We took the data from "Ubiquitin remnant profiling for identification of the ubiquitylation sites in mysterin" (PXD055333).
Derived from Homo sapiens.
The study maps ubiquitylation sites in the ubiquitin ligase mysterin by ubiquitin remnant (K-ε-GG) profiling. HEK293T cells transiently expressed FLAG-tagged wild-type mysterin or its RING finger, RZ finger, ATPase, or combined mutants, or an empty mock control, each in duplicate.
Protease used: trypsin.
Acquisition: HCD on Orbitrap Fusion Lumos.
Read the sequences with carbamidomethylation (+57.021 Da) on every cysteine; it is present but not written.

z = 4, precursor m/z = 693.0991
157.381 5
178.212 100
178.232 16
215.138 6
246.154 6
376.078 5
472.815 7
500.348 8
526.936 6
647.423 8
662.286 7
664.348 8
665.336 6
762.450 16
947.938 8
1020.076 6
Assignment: LTGGSFTMK(gg)YHDMPDVIDFLVLR (60%)
Precursor neutral mass: 2768.367 Da
Annotation:
  500.348 y4
  647.423 y5
  762.450 y6
  215.138 b2
  947.938 b16²⁺